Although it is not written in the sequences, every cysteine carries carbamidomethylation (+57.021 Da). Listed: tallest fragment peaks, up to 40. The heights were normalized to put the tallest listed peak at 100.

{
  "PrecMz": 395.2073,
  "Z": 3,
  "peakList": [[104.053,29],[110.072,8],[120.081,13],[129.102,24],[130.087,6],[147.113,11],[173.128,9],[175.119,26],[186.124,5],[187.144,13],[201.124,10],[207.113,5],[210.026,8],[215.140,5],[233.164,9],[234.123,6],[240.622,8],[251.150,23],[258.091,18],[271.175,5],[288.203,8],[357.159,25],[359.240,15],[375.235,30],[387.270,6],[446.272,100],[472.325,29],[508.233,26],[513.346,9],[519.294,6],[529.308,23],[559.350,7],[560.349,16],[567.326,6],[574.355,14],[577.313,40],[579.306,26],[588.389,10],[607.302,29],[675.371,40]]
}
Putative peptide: LHPCVMASLR 0.99
Chemical formula: C50H86N16O13S2
Error: -0.1 ppm
Share of listed intensity explained: 58%
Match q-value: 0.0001
Protein's organism: Homo sapiens
Stretches of unproven order: L1-H2, P3-C4
Fragment matches: 104.053 [immonium M], 110.072 [immonium H], 173.128 [internal SL-CO], 175.119 [y1], 201.124 [internal SL], 251.150 [b2], 258.091 [internal PC], 271.175 [y2-NH3], 288.203 [y2], 357.159 [internal PCV], 375.235 [y3], 446.272 [y4], 508.233 [b4], 577.313 [y5], 579.306 [a5], 607.302 [b5]

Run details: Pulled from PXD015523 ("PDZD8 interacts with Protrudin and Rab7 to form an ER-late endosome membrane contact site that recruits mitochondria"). This one is from Homo sapiens. Conditions of this sample: strain: HCT116; material: cells; treatment: DSP crosslinking; extract: immunoprecipitation, on-bead tryptic digest. Digest: trypsin. Run on Q Exactive Plus. These are deconvoluted peaks, so an ion of higher charge, the precursor included, can appear at its 1+ m/z.